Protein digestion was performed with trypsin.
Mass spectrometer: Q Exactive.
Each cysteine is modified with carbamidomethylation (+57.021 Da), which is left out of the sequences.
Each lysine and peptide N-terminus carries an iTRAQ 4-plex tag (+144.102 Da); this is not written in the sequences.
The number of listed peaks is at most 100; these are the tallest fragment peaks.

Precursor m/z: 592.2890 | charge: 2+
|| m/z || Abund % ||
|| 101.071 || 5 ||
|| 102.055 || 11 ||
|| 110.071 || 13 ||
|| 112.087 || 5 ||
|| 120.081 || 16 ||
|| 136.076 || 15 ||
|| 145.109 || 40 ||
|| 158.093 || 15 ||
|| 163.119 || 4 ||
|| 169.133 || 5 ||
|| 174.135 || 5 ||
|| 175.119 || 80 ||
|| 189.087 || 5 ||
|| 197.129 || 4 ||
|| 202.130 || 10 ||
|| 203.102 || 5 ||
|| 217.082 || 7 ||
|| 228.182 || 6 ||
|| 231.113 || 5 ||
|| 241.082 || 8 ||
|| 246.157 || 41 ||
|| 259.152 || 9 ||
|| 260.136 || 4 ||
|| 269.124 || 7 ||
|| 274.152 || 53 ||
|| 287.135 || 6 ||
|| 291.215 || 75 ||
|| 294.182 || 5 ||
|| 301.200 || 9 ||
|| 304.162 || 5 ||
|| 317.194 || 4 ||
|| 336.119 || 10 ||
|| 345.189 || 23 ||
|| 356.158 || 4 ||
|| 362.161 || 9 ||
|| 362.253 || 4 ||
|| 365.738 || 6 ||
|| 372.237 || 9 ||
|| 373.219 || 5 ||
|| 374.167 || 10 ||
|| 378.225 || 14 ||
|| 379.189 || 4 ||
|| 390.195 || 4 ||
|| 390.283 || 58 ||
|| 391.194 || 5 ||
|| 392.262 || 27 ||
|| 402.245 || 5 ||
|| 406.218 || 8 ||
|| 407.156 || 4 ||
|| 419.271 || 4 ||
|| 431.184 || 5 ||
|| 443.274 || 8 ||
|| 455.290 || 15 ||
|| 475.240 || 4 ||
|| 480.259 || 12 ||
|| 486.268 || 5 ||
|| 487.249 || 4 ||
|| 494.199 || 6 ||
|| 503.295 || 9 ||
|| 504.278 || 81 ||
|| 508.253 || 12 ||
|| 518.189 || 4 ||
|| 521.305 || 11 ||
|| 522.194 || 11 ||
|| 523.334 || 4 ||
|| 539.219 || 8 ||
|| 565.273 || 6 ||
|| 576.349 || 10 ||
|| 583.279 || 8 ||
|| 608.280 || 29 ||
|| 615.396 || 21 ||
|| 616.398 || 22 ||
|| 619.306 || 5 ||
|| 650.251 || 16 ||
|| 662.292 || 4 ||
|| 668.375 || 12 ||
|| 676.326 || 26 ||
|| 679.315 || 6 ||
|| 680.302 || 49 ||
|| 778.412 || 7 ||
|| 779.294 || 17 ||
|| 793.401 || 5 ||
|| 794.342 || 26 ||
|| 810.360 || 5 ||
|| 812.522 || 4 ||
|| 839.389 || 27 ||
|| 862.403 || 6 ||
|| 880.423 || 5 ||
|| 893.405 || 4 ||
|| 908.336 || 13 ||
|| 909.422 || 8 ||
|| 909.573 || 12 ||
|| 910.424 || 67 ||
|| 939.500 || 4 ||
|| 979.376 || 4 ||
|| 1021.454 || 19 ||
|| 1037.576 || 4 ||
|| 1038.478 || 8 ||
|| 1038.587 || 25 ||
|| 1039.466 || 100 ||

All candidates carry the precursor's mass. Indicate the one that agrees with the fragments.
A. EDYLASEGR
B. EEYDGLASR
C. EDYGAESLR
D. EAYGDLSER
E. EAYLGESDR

Option D: EAYGDLSER. Tally of matched b and y ions: 3 for A, 5 for B, 5 for C, 14 for D and 7 for E.

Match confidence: confident
Ion assignments: Imm-E = 102.055, Imm-R-NH3 = 112.087, Imm-Y = 136.076, whole tag = 145.109, y1-NH3 = 158.093, y1 = 175.119, a1 = 246.157, b1 = 274.152, y2-NH3 = 287.135, y2 = 304.162, a2 = 317.194, int YGD = 336.119, b2 = 345.189, y3-NH3 = 374.167, y3 = 391.194, int AYGD = 407.156, a3 = 480.259, y4-H2O = 486.268, y4-NH3 = 487.249, y4 = 504.278, b3 = 508.253, b4 = 565.273, prec-H2O++ = 583.279, y5 = 619.306, b5-H2O = 662.292, y6 = 676.326, b5 = 680.302, y7 = 839.389, b7-H2O = 862.403, b7 = 880.423, y8-NH3 = 893.405, y8 = 910.424